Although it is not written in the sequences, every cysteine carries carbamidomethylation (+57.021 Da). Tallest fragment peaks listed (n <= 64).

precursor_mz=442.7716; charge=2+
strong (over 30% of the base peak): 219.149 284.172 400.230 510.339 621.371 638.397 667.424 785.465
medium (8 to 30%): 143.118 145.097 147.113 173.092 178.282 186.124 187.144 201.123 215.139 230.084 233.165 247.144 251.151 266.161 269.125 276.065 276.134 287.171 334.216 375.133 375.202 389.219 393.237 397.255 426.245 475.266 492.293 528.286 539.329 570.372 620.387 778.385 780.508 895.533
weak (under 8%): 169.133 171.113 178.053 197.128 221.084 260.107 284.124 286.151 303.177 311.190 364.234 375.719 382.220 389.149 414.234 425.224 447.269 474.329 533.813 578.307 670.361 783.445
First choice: VFQLLHK
Posterior probability: 0.99
Alternatives: none in contention
Modifications: none | Chemical formula: C43H69N11O9 | Bonds covered: 6 of 6 | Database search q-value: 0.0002 | Measured neutral mass: 883.529 Da | Order taken from the database: none
Fragment annotation:
| m/z | ion |
|---|---|
| 147.113 | y_1 |
| 219.149 | a_2 |
| 247.144 | b_2 |
| 266.161 | y_2-H2O |
| 284.172 | y_2 |
| 311.190 | y_5-NH3++ |
| 364.234 | internal LLH |
| 375.202 | b_3 |
| 389.219 | internal FQL |
| 393.237 | y_6++ |
| 397.255 | y_3 |
| 492.293 | internal QLLH |
| 510.339 | y_4 |
| 621.371 | y_5-NH3 |
| 638.397 | y_5 |
| 785.465 | y_6 |

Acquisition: The study covers Homo sapiens and Mus musculus. Recorded for this sample: genotype: JMJD5 catalytically dead mutant. The proteins were cleaved with trypsin. Run on Orbitrap Fusion Lumos, fragmented with HCD.